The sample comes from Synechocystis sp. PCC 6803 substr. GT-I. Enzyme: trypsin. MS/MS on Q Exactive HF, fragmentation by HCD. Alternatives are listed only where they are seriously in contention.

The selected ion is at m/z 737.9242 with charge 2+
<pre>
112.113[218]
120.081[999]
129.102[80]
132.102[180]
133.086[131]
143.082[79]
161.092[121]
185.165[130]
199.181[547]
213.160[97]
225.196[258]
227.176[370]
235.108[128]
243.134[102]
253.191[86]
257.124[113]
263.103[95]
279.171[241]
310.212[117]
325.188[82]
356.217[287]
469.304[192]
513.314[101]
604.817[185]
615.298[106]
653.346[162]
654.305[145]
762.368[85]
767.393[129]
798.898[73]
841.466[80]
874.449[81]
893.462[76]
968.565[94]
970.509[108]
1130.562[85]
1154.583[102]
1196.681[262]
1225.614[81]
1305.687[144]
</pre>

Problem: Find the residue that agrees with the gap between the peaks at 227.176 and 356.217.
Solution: It works out to 129.041, which fits glutamate (E) (residue mass 129.043).

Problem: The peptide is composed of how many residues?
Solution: 12 residues in total.

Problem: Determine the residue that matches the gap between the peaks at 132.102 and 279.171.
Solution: Spacing 147.069 -> phenylalanine (F), residue mass 147.068.

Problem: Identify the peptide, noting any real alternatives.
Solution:
#1 LLELLKEELDFI, 99%

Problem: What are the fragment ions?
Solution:
Imm-F: 120.081
a2: 199.181
b2: 227.176
b3: 356.217
b10: 1196.681
y2: 279.171
b4: 469.304
y1: 132.102
int DF-CO: 235.108
int LE: 243.134
int DF: 263.103
b8: 968.565
y7: 893.462

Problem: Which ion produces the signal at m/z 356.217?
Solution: m/z 356.217 is labelled b3, which refers to the first 3 residues (LLE), charge 1+.